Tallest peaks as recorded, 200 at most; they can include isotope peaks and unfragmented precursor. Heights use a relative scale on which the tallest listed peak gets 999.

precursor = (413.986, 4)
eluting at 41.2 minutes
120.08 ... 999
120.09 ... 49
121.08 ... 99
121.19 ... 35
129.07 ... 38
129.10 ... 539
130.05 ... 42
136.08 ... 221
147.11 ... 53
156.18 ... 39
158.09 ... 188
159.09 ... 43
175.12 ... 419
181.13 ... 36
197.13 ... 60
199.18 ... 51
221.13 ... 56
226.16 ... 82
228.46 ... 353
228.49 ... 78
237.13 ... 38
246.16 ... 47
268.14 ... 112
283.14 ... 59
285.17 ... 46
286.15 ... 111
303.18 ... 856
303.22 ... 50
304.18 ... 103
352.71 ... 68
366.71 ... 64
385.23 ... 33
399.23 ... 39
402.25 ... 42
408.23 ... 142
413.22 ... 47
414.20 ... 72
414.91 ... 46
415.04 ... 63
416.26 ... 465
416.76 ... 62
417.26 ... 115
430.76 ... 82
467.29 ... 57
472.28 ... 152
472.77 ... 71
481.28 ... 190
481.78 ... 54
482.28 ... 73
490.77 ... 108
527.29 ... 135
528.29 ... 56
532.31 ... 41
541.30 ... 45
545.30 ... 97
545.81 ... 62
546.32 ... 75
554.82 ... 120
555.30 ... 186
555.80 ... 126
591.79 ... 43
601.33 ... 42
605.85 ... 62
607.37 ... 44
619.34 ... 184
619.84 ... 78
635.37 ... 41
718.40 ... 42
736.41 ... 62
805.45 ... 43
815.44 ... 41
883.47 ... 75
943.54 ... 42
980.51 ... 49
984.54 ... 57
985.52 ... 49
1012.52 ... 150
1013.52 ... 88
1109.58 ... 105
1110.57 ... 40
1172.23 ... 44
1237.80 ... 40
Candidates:
1) KPPNRPGITFEIGAR (near certain, 99%)
Modified residues: none | Molecular formula: C74H121N23O20 | Monoisotopic mass: 1651.9158 Da | Bonds covered: 8 of 14 | Protein's organism: Homo sapiens | Stretches of unproven order: K1-P2, P3-I8
Annotation: y1 +R (175.12), y2 +A (246.16), y3 +G (303.18), y4 +I (416.26), y5 +E (545.30), b2 +KP (226.16), b8++ (430.76), b9++ +T (481.28), b10++ +F (554.82), b11++ +E (619.34), y1-NH3 (158.09), y3-H2O (285.17), y3-NH3 (286.15), y4-NH3 (399.23), y5-H2O (527.29), b9-H2O (943.54), b9-H2O++ (472.28), b9-NH3++ (472.77), b10-H2O++ (545.81), int GA (129.07), F immonium (120.08), F immonium isotope (121.08), y3 isotope (304.18), b9++ isotope (481.78), b10-H2O++ isotope (546.32), b11++ isotope (619.84)

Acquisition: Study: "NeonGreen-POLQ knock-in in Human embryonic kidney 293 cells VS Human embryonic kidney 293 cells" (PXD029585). The sample was taken from Homo sapiens. The sample: strain: HEK-293T; material: nuclear extract; extract: mNeonGreen-Trap immunoprecipitation. Digestion of the proteins employed trypsin. MS instrument: Orbitrap Exploris 480 | fragmentation: HCD.